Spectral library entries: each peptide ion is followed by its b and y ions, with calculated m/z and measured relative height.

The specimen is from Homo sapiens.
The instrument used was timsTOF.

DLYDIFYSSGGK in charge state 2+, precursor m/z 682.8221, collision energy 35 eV
(392.182) 100 = b3
(858.436) 89 = y8
(973.463) 78 = y9
(435.220) 67 = y5
(598.283) 62 = y6
(1136.526) 62 = y10
(204.134) 58 = y2
(348.188) 46 = y4
(507.209) 45 = b4
(745.352) 29 = y7

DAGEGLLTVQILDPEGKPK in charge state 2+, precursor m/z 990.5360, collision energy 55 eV
(757.373) 100 = b8
(655.377) 97 = y6
(883.488) 96 = y8
(656.325) 82 = b7
(1124.631) 79 = y10
(372.261) 77 = y3
(430.157) 77 = b5
(543.241) 67 = b6
(1325.695) 55 = b13
(770.404) 50 = y7
(558.325) 45 = y5
(1324.747) 41 = y12
(1223.699) 38 = y11
(373.135) 36 = b4
(996.572) 36 = y9
(1437.831) 36 = y13
(984.500) 32 = b10
(429.282) 29 = y4
(856.441) 24 = b9

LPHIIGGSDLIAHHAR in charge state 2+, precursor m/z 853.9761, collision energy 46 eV
(1133.581) 100 = y11
(932.506) 87 = y8
(1359.749) 81 = y13
(1019.538) 72 = y9
(348.203) 64 = b3
(574.371) 58 = b5
(1187.678) 42 = b12
(1246.665) 32 = y12
(1076.560) 16 = y10